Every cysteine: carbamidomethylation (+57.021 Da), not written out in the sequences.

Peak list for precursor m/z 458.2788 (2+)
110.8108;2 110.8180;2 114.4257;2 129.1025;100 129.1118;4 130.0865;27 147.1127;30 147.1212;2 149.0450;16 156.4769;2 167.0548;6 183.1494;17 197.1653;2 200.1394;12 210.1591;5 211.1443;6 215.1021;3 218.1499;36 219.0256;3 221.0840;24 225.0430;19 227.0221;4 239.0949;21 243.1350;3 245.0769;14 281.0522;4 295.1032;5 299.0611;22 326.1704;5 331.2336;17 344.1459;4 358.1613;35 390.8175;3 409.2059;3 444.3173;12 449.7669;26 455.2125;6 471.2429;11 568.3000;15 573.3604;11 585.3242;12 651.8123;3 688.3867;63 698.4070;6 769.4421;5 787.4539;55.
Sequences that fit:
* KVDELIAK (secure)
Modified residues: none; Chemical formula: C41H74N10O13; Calculated mass: 914.5437 Da; Matched intensity: 76%; Order taken from the database: none
Fragment ions:
y1: 147.11
y2: 218.15
y3: 331.23
y4: 444.32
y5: 573.36
y6: 688.39
y7: 787.45
b5: 585.32
b6: 698.41
b7: 769.44
y1-H2O: 129.10
y1-NH3: 130.09
y2-H2O: 200.14
b2-H2O: 210.16
b2-NH3: 211.14
b3-NH3: 326.17
b4-NH3: 455.21
b5-NH3: 568.30
precursor-NH3 2+: 449.77
int(VD): 215.10
int(EL): 243.14
int(DE): 245.08
int(VDE): 344.15
int(DEL): 358.16
int(DELI): 471.24

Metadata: Biological source: Homo sapiens. The enzyme used for digestion was trypsin. Fragmentation | HCD.